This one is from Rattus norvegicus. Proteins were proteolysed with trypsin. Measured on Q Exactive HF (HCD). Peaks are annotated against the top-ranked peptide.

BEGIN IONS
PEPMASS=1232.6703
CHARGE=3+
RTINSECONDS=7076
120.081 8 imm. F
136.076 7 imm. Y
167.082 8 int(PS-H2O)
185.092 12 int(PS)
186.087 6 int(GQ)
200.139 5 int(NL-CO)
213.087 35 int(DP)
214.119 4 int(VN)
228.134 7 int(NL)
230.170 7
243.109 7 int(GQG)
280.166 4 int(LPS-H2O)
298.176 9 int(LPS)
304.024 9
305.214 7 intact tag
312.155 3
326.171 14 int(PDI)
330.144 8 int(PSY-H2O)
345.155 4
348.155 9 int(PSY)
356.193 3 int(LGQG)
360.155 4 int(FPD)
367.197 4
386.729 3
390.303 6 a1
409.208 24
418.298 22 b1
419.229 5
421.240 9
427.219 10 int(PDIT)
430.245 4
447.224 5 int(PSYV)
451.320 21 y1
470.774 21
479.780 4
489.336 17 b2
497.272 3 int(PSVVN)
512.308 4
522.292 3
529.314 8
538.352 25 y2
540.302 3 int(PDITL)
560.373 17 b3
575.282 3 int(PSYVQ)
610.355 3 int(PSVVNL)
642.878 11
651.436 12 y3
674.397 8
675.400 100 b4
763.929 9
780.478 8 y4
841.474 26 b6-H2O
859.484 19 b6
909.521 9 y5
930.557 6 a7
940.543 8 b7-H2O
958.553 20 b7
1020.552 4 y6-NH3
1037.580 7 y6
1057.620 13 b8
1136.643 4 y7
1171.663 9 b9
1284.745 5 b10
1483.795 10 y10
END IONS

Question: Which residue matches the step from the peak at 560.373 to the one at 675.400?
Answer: The observed gap, 115.027, agrees with the residue mass of aspartate (D), 115.027.

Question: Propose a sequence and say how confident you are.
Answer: [+304.2071]-LAADPSVVNLGQGFPDITLPSYVQEELSK[+304.2071] (99%)

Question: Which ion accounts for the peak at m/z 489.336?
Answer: m/z 489.336 is due to b2, that is, the first 2 residues (LA), charge 1+.

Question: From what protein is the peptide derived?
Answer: Kynurenine--oxoglutarate transaminase 3 (Kyat3, Q58FK9), residues 59 to 87.

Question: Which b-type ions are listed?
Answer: b1, b2, b3, b4, b6, b7, b8, b9 and b10.